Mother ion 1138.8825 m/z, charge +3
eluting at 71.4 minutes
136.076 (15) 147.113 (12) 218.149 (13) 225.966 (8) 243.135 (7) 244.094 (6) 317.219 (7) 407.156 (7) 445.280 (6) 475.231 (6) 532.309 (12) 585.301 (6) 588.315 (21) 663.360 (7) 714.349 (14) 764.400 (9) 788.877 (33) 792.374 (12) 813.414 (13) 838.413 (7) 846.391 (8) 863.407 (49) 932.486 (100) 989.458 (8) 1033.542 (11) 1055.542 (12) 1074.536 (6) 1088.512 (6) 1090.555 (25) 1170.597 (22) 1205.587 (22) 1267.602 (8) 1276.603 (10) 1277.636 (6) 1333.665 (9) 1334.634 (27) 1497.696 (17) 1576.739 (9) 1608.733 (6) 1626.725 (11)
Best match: FAGQAIGM(ox)APPIYNEVLEYEDGTPATMSQVAK [99%]
Mods: oxidation on M8
Calculated mass: 3413.6159 Da
Precursor error: +2.8 ppm
Matched intensity: 83%
Cleavages seen: 21 of 31
Peptide ends: one end was not made by the enzyme
Residues whose order the peaks leave open: F1-A5, G7-M8, P10-I12, N14-E15, V16-L17, P24-A25
Matched peaks: imm(Y) at 136.08 | y1 at 147.11 | y2 at 218.15 | int. LE at 243.14 | int. NE at 244.09 | y3 at 317.22 | int. YNE at 407.16 | y4 at 445.28 | b5 at 475.23 | y5 at 532.31 | int. PPIYN at 585.30 | b6 at 588.32 | y6 at 663.36 | int. PPIYNE at 714.35 | y7 at 764.40 | b8 at 792.37 | b9-NH3 at 846.39 | b9 at 863.41 | y9 at 932.49 | y10 at 1033.54 | y11 at 1090.56 | b12 at 1170.60 | y12 at 1205.59 | y23-H2O²⁺ at 1267.60 | y23²⁺ at 1276.60 | b13 at 1333.67 | y13 at 1334.63 | y14 at 1497.70 | b15 at 1576.74 | y15-H2O at 1608.73 | y15 at 1626.73

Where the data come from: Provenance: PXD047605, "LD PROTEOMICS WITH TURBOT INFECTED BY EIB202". Organism of origin: Scophthalmus maximus. Recorded for this sample: material: liver lipid droplets; time: 48 hours post-injection; treatment: PBS injection (control). The digestion used trypsin. Recorded with HCD fragmentation (instrument: Q Exactive HF).